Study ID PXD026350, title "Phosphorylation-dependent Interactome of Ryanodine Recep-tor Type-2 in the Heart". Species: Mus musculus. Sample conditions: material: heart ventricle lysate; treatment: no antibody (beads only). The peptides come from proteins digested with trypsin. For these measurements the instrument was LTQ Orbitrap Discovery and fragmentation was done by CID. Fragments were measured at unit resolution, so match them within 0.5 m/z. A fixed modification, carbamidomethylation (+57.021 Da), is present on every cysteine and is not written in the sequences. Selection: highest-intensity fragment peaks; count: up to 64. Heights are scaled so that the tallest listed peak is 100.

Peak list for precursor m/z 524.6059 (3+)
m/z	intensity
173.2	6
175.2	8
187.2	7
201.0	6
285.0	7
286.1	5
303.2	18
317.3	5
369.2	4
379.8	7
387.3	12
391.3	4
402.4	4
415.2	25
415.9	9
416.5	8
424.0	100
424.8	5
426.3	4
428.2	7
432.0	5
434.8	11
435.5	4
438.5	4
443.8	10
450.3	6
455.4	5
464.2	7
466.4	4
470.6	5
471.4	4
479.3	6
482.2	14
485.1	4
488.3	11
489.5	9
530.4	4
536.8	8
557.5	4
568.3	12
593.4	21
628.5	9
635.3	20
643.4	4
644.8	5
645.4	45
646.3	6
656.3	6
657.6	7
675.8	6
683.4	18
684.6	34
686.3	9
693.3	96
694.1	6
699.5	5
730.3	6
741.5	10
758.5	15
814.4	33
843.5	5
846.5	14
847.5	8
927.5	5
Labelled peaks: {"y(1) +R": 175.2, "y(2) +Q": 303.2, "y(4) +NL": 530.4, "y(5) +D": 645.4, "y(6) +I": 758.5, "y(7)^2 +Q": 443.8, "y(9)^2 +GE": 536.8, "y(10)^2 +L": 593.4, "y(12)^2 +AE": 693.3, "b(2) +SV": 187.2, "b(4) +AE": 387.3, "b(7) +LGE": 686.3, "b(8) +Q": 814.4, "b(9) +I": 927.5, "b(12)^2 +DNL": 635.3, "b(13)^2 +Q": 699.5, "y(6)-17": 741.5, "y(7)-18^2": 434.8, "y(12)-18^2": 684.6, "b(4)-18": 369.2, "b(5)-18": 482.2, "y(5) iso1": 646.3}
Interpretation: SVAELGEQIDNLQR (99%)
Molecular formula: C65H110N20O25 | Error: +0.5 ppm | Intensity explained: 50% | Backbone bonds with an ion: 9 of 13 | Neutral mass: 1570.796 Da | Cleavage: one end was not made by the enzyme | Residues the ladder does not order: S1-V2, A3-E4, G6-E7, N11-L12